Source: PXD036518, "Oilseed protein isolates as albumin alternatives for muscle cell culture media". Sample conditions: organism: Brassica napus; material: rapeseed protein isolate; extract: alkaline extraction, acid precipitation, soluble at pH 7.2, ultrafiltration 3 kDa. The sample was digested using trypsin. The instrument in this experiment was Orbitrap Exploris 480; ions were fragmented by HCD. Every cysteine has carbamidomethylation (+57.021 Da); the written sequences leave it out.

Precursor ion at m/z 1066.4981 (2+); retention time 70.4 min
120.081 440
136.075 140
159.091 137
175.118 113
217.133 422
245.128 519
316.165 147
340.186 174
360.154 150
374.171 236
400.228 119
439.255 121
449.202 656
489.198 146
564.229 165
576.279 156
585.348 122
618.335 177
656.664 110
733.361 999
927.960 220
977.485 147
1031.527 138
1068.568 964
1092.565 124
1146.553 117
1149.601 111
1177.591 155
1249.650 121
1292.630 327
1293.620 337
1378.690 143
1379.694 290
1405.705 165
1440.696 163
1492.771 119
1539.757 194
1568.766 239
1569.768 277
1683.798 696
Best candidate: RTNVFDPFSLDLYDPFEG, probability 90%
Elemental formula: C99H138N22O31
Precursor error: -3.8 ppm
Cleavages seen: 8 of 17
Peptide ends: one end was not made by the enzyme
Annotation:
120.081 440 Imm-F
136.075 140 Imm-Y
159.091 137 unknown
175.118 113 unknown
217.133 422 PF-CO internal
245.128 519 PF internal
316.165 147 unknown
340.186 174 unknown
360.154 150 FDP internal
374.171 236 PFE internal
400.228 119 unknown
439.255 121 unknown
449.202 656 y4
489.198 146 DPFE internal
564.229 165 y5
576.279 156 unknown
585.348 122 unknown
618.335 177 b5
656.664 110 unknown
733.361 999 b6
927.960 220 unknown
977.485 147 b8
1031.527 138 unknown
1068.568 964 unknown
1092.565 124 unknown
1146.553 117 unknown
1149.601 111 a10
1177.591 155 b10
1249.650 121 unknown
1292.630 327 b11
1293.620 337 unknown
1378.690 143 unknown
1379.694 290 unknown
1405.705 165 b12
1440.696 163 unknown
1492.771 119 unknown
1539.757 194 unknown
1568.766 239 b13
1569.768 277 b13 13C
1683.798 696 b14